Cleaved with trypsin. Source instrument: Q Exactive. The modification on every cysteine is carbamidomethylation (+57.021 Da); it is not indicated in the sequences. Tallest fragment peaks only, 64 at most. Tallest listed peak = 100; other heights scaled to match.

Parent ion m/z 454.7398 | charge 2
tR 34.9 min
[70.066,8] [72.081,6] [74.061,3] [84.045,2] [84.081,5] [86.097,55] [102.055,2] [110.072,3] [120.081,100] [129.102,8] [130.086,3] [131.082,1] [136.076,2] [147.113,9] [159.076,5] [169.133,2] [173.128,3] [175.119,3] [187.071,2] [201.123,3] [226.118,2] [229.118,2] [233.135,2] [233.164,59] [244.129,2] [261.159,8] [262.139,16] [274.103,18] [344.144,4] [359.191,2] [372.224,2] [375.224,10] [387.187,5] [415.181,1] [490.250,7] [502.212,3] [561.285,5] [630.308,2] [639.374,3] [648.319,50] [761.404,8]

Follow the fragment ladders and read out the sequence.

The uncharged mass of the precursor at m/z 454.7398 (2+) is 907.465 Da.

Here is the y series, read from the C-terminus and starting from water plus a proton (19.018):
y1 147.113: +128.095 = K
y2 262.139: +115.026 = D
y3 375.224: +113.085 = L/I
y4 490.250: +115.026 = D
y5 561.285: +71.035 = A
y6 648.319: +87.034 = S
y7 761.404: +113.085 = L/I
Beyond the last y ion, up to the whole peptide (MH+): 147.07 = F

Match = FLSADLDK, mass (calc.) = 907.465 Da. Telling L from I takes more than these masses.

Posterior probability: 99%
Fragment assignments: immonium K-17 = 84.081; immonium L/I = 86.097; immonium F = 120.081; y1-18 = 129.102; y1-17 = 130.086; int(SA-28) = 131.082; y1 = 147.113; int(SA) = 159.076; int(LS-28) = 173.128; int(AD) = 187.071; int(LS) = 201.123; int(DL) = 229.118; a2 = 233.164; y2-18 = 244.129; b2 = 261.159; y2 = 262.139; int(SAD) = 274.103; int(DLD) = 344.144; y3 = 375.224; int(LSAD) = 387.187; int(ADLD) = 415.181; y4 = 490.250; y5 = 561.285; y6-18 = 630.308; y6 = 648.319; y7 = 761.404